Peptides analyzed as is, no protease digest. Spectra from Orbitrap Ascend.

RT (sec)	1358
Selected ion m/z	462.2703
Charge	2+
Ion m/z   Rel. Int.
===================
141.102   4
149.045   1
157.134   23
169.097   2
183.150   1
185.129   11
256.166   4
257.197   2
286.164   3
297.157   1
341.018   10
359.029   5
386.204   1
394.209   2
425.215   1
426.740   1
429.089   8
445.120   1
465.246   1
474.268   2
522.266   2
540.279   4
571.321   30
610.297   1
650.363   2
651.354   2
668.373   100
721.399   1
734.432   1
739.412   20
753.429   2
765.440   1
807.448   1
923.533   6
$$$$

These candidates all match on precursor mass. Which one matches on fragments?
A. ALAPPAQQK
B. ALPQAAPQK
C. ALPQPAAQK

It is A, ALAPPAQQK. How many b and y ions does each candidate match? 7 for A, 2 for B and 2 for C.

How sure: 0.85
Close rivals: ALAPPARDL, 0.10
Ions assigned, taking the likeliest candidate: 141.102 [internal-AP-CO], 157.134 [a2], 169.097 [internal-AP], 185.129 [b2], 256.166 [b3], 286.164 [y5++], 297.157 [internal-PAQ], 386.204 [y3-NH3], 394.209 [internal-PPAQ], 425.215 [internal-PAQQ], 474.268 [y4], 522.266 [internal-PPAQQ], 571.321 [y5], 668.373 [y6], 739.412 [y7], 923.533 [prec]